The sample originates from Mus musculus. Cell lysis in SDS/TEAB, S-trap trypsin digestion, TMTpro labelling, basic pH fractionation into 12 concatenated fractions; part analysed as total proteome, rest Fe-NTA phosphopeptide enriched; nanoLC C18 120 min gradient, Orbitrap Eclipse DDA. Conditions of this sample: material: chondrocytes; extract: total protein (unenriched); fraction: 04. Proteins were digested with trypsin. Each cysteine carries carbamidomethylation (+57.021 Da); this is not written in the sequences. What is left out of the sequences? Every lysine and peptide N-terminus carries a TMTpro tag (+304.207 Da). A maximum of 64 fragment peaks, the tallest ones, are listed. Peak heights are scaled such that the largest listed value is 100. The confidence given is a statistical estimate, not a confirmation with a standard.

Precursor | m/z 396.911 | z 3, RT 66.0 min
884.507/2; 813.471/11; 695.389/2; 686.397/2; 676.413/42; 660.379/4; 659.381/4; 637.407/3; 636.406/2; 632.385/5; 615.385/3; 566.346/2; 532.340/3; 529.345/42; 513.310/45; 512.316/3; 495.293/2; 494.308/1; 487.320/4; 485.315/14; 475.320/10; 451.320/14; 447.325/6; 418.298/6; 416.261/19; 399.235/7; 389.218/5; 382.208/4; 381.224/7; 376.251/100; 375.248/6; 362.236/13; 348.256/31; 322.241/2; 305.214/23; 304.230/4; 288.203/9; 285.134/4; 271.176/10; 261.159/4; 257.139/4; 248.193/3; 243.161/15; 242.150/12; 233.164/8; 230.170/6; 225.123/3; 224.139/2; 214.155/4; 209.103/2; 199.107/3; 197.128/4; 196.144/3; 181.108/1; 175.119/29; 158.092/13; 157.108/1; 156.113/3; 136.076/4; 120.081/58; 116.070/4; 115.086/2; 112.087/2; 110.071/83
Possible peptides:
- AHFLQLR [secure]
PTMs: only the fixed ones
Molecular formula: C49[13C]7H90N14[15N]2O12
Intensity explained: 80%
Bond coverage: 6 of 6
Protein: Ribosomal oxygenase 2 (Riox2, Q8CD15)
Protein positions: 119-125
Protein's organism: Mus musculus
Residues whose order the peaks leave open: none
Annotated peaks: 175.119 [y1]; 288.203 [y2]; 416.261 [y3]; 529.345 [y4]; 676.413 [y5]; 813.471 [y6]; 376.251 [b1]; 513.310 [b2]; 660.379 [b3]; 157.108 [y1-H2O]; 158.092 [y1-NH3]; 271.176 [y2-NH3]; 399.235 [y3-NH3]; 512.316 [y4-NH3]; 659.381 [y5-NH3]; 348.256 [a1]; 485.315 [a2]; 632.385 [a3]; 214.155 [internal LQ-CO]; 233.164 [internal FL-CO]; 242.150 [internal LQ]; 257.139 [internal HF-CO]; 261.159 [internal FL]; 285.134 [internal HF]; 389.218 [internal FLQ]; 110.071 [Imm-H]; 112.087 [Imm-R-NH3]; 120.081 [Imm-F]; 305.214 [cleaved tag]